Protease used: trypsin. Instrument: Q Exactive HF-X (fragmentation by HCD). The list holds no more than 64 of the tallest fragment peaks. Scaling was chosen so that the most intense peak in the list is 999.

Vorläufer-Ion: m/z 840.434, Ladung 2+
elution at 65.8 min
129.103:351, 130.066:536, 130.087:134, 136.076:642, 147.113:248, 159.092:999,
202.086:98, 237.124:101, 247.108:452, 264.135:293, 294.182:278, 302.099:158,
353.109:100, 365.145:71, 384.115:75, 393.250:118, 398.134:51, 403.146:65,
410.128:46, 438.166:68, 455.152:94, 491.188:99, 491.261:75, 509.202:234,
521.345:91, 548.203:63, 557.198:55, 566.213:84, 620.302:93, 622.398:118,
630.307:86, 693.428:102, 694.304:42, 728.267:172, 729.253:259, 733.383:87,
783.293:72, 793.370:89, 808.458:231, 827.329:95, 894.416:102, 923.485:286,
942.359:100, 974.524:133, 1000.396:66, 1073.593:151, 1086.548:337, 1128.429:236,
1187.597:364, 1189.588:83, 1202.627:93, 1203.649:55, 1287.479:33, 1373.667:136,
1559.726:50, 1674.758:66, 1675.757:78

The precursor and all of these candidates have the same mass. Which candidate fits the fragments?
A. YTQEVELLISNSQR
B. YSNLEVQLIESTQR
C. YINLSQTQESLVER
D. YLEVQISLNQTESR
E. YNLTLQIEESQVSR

(B)
Matching the b and y ions to the spectrum gives 0 for A, 8 for B, 0 for C, 1 for D and 1 for E.

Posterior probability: 0.99
What each peak is:
ion	m/z
imm Y	136.076
b(3)	365.145
y(4)	491.261
y(5)	620.302
y(6)	733.383
y(8)	974.524
y(9)	1073.593
b(10)	1189.588
y(10)	1202.627